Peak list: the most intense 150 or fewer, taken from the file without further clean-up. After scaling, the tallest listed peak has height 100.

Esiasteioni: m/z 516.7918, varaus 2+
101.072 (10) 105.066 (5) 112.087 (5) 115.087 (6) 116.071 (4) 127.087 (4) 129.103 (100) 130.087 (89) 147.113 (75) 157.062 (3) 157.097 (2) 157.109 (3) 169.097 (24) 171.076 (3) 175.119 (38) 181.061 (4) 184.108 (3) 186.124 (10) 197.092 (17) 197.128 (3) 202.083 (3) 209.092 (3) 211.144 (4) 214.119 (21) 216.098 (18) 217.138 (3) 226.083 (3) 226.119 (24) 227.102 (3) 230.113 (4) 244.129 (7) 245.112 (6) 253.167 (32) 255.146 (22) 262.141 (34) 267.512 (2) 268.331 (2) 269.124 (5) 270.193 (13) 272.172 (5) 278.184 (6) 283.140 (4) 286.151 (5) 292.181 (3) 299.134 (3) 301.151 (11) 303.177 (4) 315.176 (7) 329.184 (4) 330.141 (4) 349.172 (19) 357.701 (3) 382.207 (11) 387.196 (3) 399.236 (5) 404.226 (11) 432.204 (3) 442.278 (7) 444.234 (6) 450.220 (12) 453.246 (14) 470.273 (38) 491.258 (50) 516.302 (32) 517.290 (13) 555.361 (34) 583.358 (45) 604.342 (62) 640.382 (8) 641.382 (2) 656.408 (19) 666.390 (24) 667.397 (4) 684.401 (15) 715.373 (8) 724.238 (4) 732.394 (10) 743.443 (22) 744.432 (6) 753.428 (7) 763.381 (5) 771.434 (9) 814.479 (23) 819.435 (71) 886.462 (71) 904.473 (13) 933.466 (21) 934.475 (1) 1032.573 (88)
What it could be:
1. IREALTSDK - 99%
Chemical formula: C43H77N13O16
Precursor error: +7.7 ppm
Share of listed intensity explained: 55%
From protein: Phosphate/phosphite/phosphonate ABC transporter, periplasmic binding protein (HMPREF9195_00024, A0AA87TFY4)
Precursor neutral mass: 1031.569 Da
Order taken from the database: I1-R2
Assigned peaks:
- 112.087: imm. R-NH3
- 129.103: y1-H2O
- 130.087: y1-NH3
- 147.113: y1
- 244.129: y2-H2O
- 245.112: y2-NH3
- 253.167: b2-NH3
- 262.141: y2
- 270.193: b2
- 292.181: b5++
- 349.172: y3
- 382.207: b3-NH3
- 399.236: b3
- 432.204: y4-H2O
- 442.278: a4
- 450.220: y4
- 453.246: b4-NH3
- 470.273: b4
- 555.361: a5
- 583.358: b5
- 656.408: a6
- 666.390: b6-H2O
- 667.397: b6-H2O 13C
- 684.401: b6
- 743.443: a7
- 753.428: b7-H2O
- 763.381: y7
- 771.434: b7
- 886.462: b8
- 1032.573: parent

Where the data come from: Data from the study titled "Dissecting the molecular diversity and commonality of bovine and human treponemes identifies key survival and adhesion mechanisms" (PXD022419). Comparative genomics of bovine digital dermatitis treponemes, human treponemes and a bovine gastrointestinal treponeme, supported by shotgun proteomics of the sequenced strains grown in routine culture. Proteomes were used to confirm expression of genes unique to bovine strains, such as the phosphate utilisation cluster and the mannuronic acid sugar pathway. Sample conditions: material: cell pellet. Proteolytic enzyme: trypsin. Which instrument? Q Exactive.